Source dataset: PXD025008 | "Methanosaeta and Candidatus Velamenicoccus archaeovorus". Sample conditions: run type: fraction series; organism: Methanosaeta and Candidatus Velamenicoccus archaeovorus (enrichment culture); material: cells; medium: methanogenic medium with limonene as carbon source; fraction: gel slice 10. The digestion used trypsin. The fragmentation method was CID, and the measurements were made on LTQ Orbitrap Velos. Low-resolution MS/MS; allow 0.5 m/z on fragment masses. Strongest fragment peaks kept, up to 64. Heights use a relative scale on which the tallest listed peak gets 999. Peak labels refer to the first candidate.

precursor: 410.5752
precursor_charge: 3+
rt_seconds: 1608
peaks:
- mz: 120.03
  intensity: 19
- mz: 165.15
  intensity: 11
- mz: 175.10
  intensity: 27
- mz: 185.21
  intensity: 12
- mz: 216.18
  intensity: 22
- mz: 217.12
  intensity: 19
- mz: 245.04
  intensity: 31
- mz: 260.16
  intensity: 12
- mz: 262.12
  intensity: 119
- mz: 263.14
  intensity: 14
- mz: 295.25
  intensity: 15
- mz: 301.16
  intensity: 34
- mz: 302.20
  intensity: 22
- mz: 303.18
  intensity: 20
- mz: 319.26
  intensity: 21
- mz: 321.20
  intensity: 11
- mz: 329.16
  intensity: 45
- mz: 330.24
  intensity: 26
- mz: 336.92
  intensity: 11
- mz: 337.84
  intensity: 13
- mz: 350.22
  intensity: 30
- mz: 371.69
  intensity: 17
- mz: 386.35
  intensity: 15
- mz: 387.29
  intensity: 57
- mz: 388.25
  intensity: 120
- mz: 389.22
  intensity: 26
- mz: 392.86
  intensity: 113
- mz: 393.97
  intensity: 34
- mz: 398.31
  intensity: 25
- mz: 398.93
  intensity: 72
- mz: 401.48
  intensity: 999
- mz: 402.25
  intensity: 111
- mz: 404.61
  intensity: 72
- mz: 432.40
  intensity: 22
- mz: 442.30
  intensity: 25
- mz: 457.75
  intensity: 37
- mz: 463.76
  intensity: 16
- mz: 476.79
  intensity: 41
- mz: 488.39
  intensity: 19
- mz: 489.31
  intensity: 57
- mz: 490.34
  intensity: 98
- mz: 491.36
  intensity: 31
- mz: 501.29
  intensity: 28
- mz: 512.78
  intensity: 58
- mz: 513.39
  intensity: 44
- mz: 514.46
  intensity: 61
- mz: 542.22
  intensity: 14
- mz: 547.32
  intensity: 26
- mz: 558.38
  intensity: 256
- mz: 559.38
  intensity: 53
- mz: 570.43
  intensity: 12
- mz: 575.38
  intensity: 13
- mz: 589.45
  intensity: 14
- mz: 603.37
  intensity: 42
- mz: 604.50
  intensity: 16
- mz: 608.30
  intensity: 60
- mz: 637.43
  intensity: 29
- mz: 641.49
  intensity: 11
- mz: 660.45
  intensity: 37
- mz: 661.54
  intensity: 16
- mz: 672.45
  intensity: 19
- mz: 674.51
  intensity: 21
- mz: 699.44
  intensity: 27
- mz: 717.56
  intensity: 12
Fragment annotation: no assignments
Best hit: no confident match